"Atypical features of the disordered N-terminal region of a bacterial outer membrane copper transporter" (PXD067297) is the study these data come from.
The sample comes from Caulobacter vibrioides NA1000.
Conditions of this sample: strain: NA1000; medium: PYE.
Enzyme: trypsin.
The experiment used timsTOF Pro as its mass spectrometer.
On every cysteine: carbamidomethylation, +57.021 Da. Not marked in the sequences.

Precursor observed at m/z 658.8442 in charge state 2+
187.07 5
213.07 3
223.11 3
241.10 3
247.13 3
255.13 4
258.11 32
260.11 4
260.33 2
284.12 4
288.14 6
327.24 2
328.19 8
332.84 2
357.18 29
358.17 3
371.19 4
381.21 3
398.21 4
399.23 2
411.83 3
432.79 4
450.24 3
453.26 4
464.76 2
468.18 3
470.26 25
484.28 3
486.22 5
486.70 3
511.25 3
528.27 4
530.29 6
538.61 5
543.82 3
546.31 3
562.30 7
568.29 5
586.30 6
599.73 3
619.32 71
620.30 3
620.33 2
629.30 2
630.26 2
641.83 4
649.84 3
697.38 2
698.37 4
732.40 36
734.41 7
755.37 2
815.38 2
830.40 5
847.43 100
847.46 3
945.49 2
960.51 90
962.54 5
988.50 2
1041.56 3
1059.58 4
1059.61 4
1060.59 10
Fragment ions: {"y8+": 847.43, "y9+": 960.51, "y6+": 619.32, "y7+": 732.40, "b3+": 258.11, "b4+": 357.18, "b5+": 470.26, "y5+": 562.30, "y10++": 530.29, "b2+": 187.07, "y8-NH3+": 830.40, "b7+": 698.37, "y10+": 1059.58, "parent-H2O++": 649.84}
Suggested sequence: DAAVIDIGSNSVR (confidence 99%)
Elemental formula: C54H93N17O21 | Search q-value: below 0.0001 | From protein: Exopolyphosphatase (ppx1, A0A0H3C928) | Location: 8-20 | Observed mass: 1315.674 Da | Residues the ladder does not order: D1-A2, S9-R13